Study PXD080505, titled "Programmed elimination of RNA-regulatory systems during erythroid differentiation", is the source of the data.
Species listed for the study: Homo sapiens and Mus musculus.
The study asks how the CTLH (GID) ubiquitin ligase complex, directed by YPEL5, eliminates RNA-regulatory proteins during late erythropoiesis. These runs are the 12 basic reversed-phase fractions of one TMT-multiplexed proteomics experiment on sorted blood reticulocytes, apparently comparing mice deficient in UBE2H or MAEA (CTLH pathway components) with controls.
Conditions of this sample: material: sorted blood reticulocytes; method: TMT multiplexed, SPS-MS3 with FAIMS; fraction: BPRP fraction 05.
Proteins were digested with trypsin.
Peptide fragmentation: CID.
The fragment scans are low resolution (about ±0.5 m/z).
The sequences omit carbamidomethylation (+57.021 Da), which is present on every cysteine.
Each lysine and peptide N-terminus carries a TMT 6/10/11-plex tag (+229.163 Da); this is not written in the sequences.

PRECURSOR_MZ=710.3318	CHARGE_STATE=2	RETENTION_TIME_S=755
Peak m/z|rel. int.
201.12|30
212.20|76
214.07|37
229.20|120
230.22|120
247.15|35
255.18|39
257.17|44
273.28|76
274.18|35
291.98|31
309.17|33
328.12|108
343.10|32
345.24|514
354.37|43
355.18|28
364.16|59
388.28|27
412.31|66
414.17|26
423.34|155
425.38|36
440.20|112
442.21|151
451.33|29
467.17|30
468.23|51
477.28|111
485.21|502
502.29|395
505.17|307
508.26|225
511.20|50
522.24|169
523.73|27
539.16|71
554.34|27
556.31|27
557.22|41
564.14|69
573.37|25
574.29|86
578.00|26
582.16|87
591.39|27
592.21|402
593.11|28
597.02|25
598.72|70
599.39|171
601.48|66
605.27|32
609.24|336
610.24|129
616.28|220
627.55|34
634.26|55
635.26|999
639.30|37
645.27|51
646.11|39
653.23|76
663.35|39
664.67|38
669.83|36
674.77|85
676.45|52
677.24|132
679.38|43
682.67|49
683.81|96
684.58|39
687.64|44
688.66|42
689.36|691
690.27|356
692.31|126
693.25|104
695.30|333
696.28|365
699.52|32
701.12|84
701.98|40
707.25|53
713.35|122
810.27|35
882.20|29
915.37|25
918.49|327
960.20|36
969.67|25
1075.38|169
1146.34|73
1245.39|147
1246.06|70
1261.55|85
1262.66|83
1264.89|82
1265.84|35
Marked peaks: y2 +VR = 274.18 | y4 +PM = 502.29 | y5 +N = 616.28 | y6 +P = 713.35 | y8 +SD = 915.37 | y9 +C = 1075.38 | b1 +D = 345.24 | b2 +C = 505.17 | b3 +S = 592.21 | b4 +D = 707.25 | b6 +PN = 918.49 | b9 +PMV = 1245.39 | y2-NH3 = 257.17 | y4-NH3 = 485.21 | y6-NH3 = 696.28 | y7-H2O = 810.27 | b3-H2O = 574.29 | a2 = 477.28 | a3 = 564.14 | parent-H2O^2 = 701.12 | b3 M+1 = 593.11
Best hit: DCSDPNPMVR
Match confidence: 99%
Chemical formula: C54[13C]4H95N16[15N]O20S2; Theoretical neutral mass: 1418.6485 Da; Precursor mass error: +0.4 ppm; Intensity explained: 35%; Cleavages seen: 8 of 9; Measured neutral mass: 1418.649 Da; Residues whose order the peaks leave open: P7-M8